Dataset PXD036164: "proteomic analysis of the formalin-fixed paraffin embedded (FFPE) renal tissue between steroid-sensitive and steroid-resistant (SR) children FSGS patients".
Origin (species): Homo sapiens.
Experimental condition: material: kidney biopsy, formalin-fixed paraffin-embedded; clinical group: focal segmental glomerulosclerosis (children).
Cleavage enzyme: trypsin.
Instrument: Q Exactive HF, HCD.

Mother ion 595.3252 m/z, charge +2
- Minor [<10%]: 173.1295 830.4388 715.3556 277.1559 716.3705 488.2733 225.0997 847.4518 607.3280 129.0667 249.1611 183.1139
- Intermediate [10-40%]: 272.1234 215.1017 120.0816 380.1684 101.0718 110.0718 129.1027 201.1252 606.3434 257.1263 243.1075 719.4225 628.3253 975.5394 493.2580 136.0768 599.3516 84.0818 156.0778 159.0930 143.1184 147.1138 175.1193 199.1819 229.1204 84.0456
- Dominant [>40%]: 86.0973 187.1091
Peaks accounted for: 156.0778: y1 +H, 243.1075: y2 +S, 380.1684: y3 +H, 493.2580: y4 +L, 606.3434: y5 +L, 719.4225: y6 +I, 975.5394: y9 +GAQ, 488.2733: y9^2, 215.1017: b2 +DV, 272.1234: b3 +G, 225.0997: y2-H2O, 830.4388: y7-NH3, 187.1091: a2, 129.0667: GA internal, 257.1263: GAQ internal, 84.0456: imm. Q-NH3, 86.0973: imm. L/I, 101.0718: imm. Q, 110.0718: imm. H
Candidates, best first:
#1 DVGAQILLHSH | confident, 99%
Mods: none
Formula: C52H84N16O16
Matched intensity: 64%
Bonds covered: 8 of 10
Protein match: Cytosolic non-specific dipeptidase (CNDP2, Q96KP4)
Residues: 290-300
Peptide ends: one end was not made by the enzyme
Residues the ladder does not order: D1-V2, A4-Q5